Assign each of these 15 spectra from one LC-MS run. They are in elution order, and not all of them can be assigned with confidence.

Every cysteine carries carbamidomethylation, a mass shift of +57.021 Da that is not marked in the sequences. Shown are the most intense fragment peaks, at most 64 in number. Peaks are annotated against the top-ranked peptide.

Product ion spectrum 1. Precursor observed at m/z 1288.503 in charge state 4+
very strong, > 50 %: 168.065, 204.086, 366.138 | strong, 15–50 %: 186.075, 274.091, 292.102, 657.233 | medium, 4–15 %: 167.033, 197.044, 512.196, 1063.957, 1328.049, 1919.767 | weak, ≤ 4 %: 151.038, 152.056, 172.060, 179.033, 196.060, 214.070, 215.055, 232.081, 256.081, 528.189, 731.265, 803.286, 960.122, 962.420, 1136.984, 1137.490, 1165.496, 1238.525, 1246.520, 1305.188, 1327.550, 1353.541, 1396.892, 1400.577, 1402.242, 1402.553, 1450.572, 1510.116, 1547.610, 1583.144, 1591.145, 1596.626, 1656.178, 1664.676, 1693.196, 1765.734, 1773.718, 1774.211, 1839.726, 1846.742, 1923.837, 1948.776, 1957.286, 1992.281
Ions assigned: none
Ranking: unidentified

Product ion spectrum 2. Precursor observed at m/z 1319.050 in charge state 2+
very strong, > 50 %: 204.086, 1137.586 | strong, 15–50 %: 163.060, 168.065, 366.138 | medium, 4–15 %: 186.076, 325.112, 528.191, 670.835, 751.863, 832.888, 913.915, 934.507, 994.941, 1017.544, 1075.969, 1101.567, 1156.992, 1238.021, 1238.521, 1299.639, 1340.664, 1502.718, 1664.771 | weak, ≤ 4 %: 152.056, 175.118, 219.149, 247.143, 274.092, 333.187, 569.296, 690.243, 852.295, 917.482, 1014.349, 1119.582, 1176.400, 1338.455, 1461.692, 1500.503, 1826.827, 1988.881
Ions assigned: {"175.118": "y1 +R", "333.187": "y3 +AS", "247.143": "b2 +FV", "219.149": "a2", "168.065": "oxonium HexNAc-2H2O", "186.076": "oxonium HexNAc-H2O", "204.086": "oxonium HexNAc", "366.138": "oxonium HexHexNAc", "528.191": "oxonium Hex2HexNAc", "569.296": "Y1^2", "670.835": "Y2^2", "751.863": "Y3^2", "832.888": "Y4^2", "913.915": "Y5^2", "934.507": "Y0", "1137.586": "Y1", "1340.664": "Y2", "1502.718": "Y3", "1664.771": "Y4", "1826.827": "Y5"}
Ranking:
* FVLQN(HexNAc2Hex8)ASR | 90%
Modified residues: an N-glycan of composition HexNAc2Hex8 on N5
Calculated mass: 2636.0846 Da
Matched intensity: 68%
Cleavages seen: 3 of 7

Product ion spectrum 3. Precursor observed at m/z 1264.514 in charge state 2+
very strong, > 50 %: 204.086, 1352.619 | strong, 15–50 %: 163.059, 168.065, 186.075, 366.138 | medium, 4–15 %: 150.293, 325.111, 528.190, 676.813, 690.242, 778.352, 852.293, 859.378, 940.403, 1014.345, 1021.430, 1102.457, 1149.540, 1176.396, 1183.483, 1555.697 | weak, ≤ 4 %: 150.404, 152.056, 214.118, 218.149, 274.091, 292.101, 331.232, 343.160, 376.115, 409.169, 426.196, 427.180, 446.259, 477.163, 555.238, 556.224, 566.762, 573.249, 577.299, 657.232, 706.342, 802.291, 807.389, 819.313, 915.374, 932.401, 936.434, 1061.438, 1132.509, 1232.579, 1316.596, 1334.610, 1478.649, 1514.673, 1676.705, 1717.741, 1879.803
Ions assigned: {"218.149": "y2 +AK", "331.232": "y3 +I", "446.259": "y4 +D", "577.299": "y5 +M", "706.342": "y6 +E", "807.389": "y7 +T", "936.434": "y8 +E", "214.118": "b2 +VN", "343.160": "b3 +E", "573.249": "b5 +TE", "819.313": "b7 +MD", "932.401": "b8 +I", "426.196": "b4-H2O", "427.180": "b4-NH3", "555.238": "b5-H2O", "556.224": "b5-NH3", "802.291": "b7-NH3", "915.374": "b8-NH3", "168.065": "oxonium HexNAc-2H2O", "186.075": "oxonium HexNAc-H2O", "204.086": "oxonium HexNAc", "366.138": "oxonium HexHexNAc", "528.190": "oxonium Hex2HexNAc", "676.813": "Y1^2", "778.352": "Y2^2", "859.378": "Y3^2", "940.403": "Y4^2", "1021.430": "Y5^2", "1149.540": "Y0", "1352.619": "Y1", "1555.697": "Y2", "1717.741": "Y3", "1879.803": "Y4", "376.115": "EMD internal", "477.163": "TEMD internal"}
Ranking:
* VNETEMDIAK with an N-glycan of about 1378 Da, composition not settled | 90%

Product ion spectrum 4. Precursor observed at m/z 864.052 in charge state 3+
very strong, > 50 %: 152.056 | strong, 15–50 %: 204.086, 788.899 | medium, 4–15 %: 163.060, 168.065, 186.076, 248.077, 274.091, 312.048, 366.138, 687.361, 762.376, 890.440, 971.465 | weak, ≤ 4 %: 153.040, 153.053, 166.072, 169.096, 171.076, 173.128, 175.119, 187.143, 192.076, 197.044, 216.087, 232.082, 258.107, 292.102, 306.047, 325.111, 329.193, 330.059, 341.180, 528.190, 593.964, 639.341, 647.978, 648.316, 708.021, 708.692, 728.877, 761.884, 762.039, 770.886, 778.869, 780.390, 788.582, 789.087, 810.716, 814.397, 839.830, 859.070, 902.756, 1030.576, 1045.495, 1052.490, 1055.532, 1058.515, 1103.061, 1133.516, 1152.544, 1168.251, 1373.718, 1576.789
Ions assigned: none
Ranking: none found

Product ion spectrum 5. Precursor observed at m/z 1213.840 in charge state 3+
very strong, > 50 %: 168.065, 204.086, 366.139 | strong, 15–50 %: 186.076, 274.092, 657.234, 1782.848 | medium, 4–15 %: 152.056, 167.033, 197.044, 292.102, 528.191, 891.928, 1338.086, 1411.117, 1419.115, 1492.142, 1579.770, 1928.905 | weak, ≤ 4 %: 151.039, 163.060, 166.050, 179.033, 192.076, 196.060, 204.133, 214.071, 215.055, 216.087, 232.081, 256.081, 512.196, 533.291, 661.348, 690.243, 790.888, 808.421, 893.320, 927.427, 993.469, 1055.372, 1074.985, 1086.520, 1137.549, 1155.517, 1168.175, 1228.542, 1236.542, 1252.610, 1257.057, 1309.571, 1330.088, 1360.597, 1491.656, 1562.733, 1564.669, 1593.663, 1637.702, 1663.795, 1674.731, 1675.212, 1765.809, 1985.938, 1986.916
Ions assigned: {"204.133": "y2 +GK", "533.291": "y5 +TEV", "661.348": "y6 +Q", "808.421": "y7 +F", "1137.549": "y10 +SNQ", "168.065": "oxonium HexNAc-2H2O", "186.076": "oxonium HexNAc-H2O", "204.086": "oxonium HexNAc", "274.092": "oxonium NeuAc-H2O", "292.102": "oxonium NeuAc", "366.139": "oxonium HexHexNAc", "512.196": "oxonium HexHexNAcFuc", "528.191": "oxonium Hex2HexNAc", "657.234": "oxonium HexHexNAcNeuAc", "891.928": "Y1^2", "993.469": "Y2^2", "1155.517": "Y4^2", "1236.542": "Y5^2", "1579.770": "Y0", "1782.848": "Y1", "1928.905": "Y1+Fuc", "1985.938": "Y2"}
Ranking:
* LTN(HexNAc4Hex5Fuc1NeuAc1)NSNQFQTEVGK | 90%
Modified residues: an N-glycan of composition HexNAc4Hex5Fuc1NeuAc1 on N3
Calculated mass: 3638.4987 Da
Matched intensity: 78%
Cleavages seen: 5 of 13

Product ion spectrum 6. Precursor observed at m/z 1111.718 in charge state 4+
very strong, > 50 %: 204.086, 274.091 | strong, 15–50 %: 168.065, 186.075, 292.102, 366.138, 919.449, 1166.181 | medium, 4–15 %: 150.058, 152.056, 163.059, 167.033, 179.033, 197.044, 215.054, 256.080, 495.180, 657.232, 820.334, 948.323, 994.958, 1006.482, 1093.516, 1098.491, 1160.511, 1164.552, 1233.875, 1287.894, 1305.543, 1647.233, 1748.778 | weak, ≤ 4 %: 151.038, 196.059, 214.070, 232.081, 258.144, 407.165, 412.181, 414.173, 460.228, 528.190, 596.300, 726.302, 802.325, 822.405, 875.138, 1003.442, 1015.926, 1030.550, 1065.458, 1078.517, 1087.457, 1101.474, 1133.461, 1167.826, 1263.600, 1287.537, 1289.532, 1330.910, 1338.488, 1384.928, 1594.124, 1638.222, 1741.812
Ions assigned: {"596.300": "y5", "822.405": "y7 +PE", "919.449": "y8 +P", "460.228": "y8^2", "1006.482": "y9 +S", "1093.516": "y10 +S", "1164.552": "y11 +A", "994.958": "y19^2", "414.173": "b3 +EFH", "820.334": "b7", "1133.461": "b10 +PTD", "1305.543": "b12 +TA", "1015.926": "b19^2", "1065.458": "b20^2 +V", "258.144": "y2-NH3", "802.325": "b7-H2O", "1287.537": "b12-H2O", "168.065": "oxonium HexNAc-2H2O", "186.075": "oxonium HexNAc-H2O", "204.086": "oxonium HexNAc", "274.091": "oxonium NeuAc-H2O", "292.102": "oxonium NeuAc", "366.138": "oxonium HexHexNAc", "657.232": "oxonium HexHexNAcNeuAc", "1098.491": "Y0^3", "1166.181": "Y1^3", "1647.233": "Y0^2", "1748.778": "Y1^2", "407.165": "HGPD internal", "412.181": "PGEQ internal"}
Ranking:
* EFHHGPDPTDTAPGEQAQDVASSPPESSFQK and O-linked sugar of composition HexNAc2Hex1NeuAc2 (+1150.402 Da), position not fixed by the fragments | 90%

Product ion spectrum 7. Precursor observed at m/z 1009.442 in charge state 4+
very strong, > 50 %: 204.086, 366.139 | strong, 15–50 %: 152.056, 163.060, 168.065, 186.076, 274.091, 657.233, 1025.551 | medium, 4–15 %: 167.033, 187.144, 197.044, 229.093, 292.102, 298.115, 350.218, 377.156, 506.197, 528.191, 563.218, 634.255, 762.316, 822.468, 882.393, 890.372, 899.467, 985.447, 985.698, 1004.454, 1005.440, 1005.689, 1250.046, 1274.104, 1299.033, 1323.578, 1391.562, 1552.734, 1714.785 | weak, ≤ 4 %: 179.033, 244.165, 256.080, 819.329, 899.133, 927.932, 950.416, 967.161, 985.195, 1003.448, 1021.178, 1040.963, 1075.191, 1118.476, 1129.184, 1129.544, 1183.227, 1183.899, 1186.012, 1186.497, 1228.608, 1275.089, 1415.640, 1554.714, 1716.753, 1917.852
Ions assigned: none
Ranking: no reliable match

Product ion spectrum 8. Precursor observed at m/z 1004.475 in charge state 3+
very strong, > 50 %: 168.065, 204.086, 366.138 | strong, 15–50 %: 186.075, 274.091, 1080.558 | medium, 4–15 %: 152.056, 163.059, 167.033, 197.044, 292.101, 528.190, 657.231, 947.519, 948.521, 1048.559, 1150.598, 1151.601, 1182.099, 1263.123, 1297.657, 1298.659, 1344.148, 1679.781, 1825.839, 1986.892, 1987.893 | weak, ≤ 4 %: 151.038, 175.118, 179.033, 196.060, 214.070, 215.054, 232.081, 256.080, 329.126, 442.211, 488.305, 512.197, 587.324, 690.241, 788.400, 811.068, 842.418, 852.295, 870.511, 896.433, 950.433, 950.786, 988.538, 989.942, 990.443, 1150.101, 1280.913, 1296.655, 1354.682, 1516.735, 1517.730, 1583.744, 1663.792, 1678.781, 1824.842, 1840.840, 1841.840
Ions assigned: none
Ranking: unidentified

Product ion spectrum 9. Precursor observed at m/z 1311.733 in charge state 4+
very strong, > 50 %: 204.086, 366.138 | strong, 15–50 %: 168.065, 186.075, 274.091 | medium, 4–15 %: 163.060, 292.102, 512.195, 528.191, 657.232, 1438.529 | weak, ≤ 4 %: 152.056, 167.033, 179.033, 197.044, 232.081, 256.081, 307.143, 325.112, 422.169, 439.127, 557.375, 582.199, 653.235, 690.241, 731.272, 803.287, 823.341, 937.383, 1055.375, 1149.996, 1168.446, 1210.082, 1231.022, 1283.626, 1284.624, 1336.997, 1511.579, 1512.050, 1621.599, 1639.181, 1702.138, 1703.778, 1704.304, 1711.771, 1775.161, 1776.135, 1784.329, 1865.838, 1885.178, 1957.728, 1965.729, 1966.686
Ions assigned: {"307.143": "y2 +CK", "422.169": "y3 +D", "582.199": "y4 +C", "653.235": "y5 +A", "823.341": "y7 +GL", "937.383": "y8 +N", "1511.579": "y13", "439.127": "b3 +CDY", "168.065": "oxonium HexNAc-2H2O", "186.075": "oxonium HexNAc-H2O", "204.086": "oxonium HexNAc", "274.091": "oxonium NeuAc-H2O", "292.102": "oxonium NeuAc", "366.138": "oxonium HexHexNAc", "512.195": "oxonium HexHexNAcFuc", "528.191": "oxonium Hex2HexNAc", "657.232": "oxonium HexHexNAcNeuAc", "1336.997": "Y0^2", "1438.529": "Y1^2"}
Ranking:
* CDYYGCNQTADDCLNGLACDCK with an N-glycan of about 2571 Da, composition not settled | 90%

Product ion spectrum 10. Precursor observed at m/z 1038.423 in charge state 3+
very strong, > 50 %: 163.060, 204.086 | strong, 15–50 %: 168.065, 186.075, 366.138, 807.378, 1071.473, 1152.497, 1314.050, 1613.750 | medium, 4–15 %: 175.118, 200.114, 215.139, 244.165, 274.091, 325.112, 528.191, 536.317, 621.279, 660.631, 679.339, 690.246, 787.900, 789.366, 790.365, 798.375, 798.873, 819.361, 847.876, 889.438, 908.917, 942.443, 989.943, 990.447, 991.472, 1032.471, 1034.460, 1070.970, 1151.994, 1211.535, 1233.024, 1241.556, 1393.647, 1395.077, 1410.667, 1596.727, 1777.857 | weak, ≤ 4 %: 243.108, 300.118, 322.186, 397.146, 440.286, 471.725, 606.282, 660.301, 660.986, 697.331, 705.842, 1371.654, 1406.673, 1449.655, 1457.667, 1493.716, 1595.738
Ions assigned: {"175.118": "y1 +R", "322.186": "y2 +F", "536.317": "y4 +TL", "243.108": "b2 +QN", "397.146": "b4-NH3", "1071.473": "b10-H2O", "168.065": "oxonium HexNAc-2H2O", "186.075": "oxonium HexNAc-H2O", "204.086": "oxonium HexNAc", "366.138": "oxonium HexHexNAc", "528.191": "oxonium Hex2HexNAc", "606.282": "Y2^3", "660.301": "Y3^3", "705.842": "Y0^2", "807.378": "Y1^2", "908.917": "Y2^2", "989.943": "Y3^2", "1070.970": "Y4^2", "1151.994": "Y5^2", "1410.667": "Y0", "1613.750": "Y1", "215.139": "TL internal", "660.631": "Y3^3 isotope", "990.447": "Y3^2 isotope", "1152.497": "Y5^2 isotope"}
Ranking:
* QNNGAFNETLFR with an N-glycan of about 1703 Da, composition not settled | 90%

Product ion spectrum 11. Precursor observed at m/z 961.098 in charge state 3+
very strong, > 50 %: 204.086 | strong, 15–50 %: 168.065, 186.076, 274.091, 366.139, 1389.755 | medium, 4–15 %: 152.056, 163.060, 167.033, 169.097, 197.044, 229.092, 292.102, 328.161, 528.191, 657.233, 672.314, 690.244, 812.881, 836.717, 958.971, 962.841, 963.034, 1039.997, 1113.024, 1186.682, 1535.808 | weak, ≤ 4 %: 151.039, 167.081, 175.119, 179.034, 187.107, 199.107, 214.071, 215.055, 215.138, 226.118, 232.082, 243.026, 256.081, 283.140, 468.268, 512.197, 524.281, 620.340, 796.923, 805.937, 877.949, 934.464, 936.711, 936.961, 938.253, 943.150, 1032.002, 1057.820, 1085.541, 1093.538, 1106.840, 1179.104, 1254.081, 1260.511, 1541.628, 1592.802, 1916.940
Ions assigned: {"229.092": "b2 +NN", "328.161": "b3 +V", "187.107": "y2-NH3", "524.281": "b5-H2O", "168.065": "oxonium HexNAc-2H2O", "186.076": "oxonium HexNAc-H2O", "204.086": "oxonium HexNAc", "274.091": "oxonium NeuAc-H2O", "292.102": "oxonium NeuAc", "366.139": "oxonium HexHexNAc", "512.197": "oxonium HexHexNAcFuc", "528.191": "oxonium Hex2HexNAc", "657.233": "oxonium HexHexNAcNeuAc", "796.923": "Y2^2", "877.949": "Y3^2", "958.971": "Y4^2", "1039.997": "Y5^2", "1186.682": "Y0", "1389.755": "Y1", "1535.808": "Y1+Fuc", "1916.940": "Y4", "215.138": "IT internal"}
Ranking:
* NNVITLN(HexNAc3Hex4Fuc1NeuAc1)ITGK | 90%
Modified residues: an N-glycan of composition HexNAc3Hex4Fuc1NeuAc1 on N7
Calculated mass: 2880.2745 Da
Matched intensity: 72%
Cleavages seen: 2 of 10

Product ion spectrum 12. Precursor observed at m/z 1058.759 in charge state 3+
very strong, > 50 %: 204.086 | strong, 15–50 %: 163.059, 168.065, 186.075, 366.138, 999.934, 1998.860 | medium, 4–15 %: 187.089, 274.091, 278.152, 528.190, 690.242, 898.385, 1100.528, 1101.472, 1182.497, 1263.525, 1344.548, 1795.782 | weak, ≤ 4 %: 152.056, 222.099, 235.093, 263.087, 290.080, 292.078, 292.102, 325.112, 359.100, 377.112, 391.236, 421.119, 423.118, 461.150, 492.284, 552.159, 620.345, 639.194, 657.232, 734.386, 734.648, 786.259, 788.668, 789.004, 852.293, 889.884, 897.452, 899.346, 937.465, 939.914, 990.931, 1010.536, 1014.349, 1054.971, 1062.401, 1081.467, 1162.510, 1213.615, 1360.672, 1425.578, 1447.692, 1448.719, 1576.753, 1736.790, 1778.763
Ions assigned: {"278.152": "y2 +MK", "391.236": "y3 +L", "492.284": "y4 +T", "620.345": "y5 +Q", "734.386": "y6 +N", "897.452": "y7 +Y", "1010.536": "y8 +I", "263.087": "b2 +MM", "423.118": "b3 +C", "552.159": "b4 +E", "639.194": "b5 +S", "786.259": "b6 +F", "899.346": "b7 +I", "1062.401": "b8 +Y", "235.093": "a2", "168.065": "oxonium HexNAc-2H2O", "186.075": "oxonium HexNAc-H2O", "204.086": "oxonium HexNAc", "366.138": "oxonium HexHexNAc", "528.190": "oxonium Hex2HexNAc", "734.648": "Y2^3", "788.668": "Y3^3", "898.385": "Y0^2", "999.934": "Y1^2", "1101.472": "Y2^2", "1182.497": "Y3^2", "1263.525": "Y4^2", "1344.548": "Y5^2", "1795.782": "Y0", "1998.860": "Y1", "290.080": "CE internal", "292.078": "MC internal", "359.100": "CES-H2O internal", "377.112": "CES internal", "421.119": "MCE internal", "789.004": "Y3^3 isotope"}
Ranking:
* MMCESFIYNQTLMK with an N-glycan of about 1378 Da, composition not settled | 90%

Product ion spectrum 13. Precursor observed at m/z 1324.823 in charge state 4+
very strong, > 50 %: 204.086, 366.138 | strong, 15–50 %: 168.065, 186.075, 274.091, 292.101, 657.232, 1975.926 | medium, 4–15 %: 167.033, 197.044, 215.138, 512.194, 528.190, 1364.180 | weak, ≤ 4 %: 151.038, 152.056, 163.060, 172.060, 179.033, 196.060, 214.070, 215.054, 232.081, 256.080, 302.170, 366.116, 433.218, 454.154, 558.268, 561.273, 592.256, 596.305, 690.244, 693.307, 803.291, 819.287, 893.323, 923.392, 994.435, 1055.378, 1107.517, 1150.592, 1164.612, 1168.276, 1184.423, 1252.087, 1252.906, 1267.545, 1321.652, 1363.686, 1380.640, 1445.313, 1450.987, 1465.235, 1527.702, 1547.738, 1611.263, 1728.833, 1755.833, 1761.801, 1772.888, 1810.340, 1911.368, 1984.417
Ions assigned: {"592.256": "y5", "693.307": "y6 +T", "923.392": "y8 +ET", "994.435": "y9 +A", "1107.517": "y10 +L", "1321.652": "y12 +TI", "168.065": "oxonium HexNAc-2H2O", "186.075": "oxonium HexNAc-H2O", "204.086": "oxonium HexNAc", "274.091": "oxonium NeuAc-H2O", "292.101": "oxonium NeuAc", "366.138": "oxonium HexHexNAc", "528.190": "oxonium Hex2HexNAc", "657.232": "oxonium HexHexNAcNeuAc", "1363.686": "Y1^2", "1465.235": "Y2^2", "215.138": "TI internal", "1364.180": "Y1^2 isotope"}
Ranking:
* ADDKFVNVTIVTILAETTSDNEK carrying about 2773 Da of N-glycan of unsettled composition | 90%

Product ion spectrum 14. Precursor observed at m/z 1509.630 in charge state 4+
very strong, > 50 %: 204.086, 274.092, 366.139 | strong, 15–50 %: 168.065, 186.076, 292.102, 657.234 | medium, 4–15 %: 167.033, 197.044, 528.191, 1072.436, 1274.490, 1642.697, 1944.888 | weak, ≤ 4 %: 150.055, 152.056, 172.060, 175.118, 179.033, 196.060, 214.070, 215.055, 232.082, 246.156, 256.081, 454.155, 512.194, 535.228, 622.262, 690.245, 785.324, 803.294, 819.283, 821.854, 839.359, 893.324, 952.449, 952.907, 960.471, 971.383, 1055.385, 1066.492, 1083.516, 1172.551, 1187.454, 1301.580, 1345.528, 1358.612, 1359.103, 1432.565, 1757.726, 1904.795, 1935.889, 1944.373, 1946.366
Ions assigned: none
Ranking: unknown

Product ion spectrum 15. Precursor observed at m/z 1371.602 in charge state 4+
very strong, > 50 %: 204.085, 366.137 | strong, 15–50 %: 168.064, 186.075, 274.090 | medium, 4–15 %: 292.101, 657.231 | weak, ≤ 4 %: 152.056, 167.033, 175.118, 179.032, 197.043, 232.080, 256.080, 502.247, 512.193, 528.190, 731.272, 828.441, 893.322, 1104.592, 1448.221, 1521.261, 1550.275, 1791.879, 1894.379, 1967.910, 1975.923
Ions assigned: none
Ranking: no confident match

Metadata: Protease used: trypsin. Dissociation method: HCD.